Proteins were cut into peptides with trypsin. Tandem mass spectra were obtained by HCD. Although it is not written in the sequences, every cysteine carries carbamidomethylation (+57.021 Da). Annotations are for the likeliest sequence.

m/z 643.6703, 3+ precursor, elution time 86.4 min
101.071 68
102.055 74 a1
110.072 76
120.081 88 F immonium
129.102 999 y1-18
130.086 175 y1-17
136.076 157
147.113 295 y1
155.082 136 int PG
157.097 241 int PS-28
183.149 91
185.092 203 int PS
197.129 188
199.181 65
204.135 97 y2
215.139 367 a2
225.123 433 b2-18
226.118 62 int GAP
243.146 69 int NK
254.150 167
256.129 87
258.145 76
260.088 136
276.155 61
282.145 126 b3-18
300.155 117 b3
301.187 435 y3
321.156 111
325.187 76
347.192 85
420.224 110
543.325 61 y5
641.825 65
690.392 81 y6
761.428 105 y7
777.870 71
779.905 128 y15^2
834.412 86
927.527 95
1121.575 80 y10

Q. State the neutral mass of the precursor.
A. Applying (m/z − 1.00728) × 3 yields 1927.989 Da.

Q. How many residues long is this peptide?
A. 19 residues.

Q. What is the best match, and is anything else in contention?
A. ELGAPGPSVCSLAFNKPGK
Chance of being right: 0.99

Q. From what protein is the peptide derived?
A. Telomerase protein component 1 (Tep1, P97499), residues 1844 to 1862.

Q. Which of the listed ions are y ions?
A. y1, y2, y3, y5, y6, y7, y10 and y15.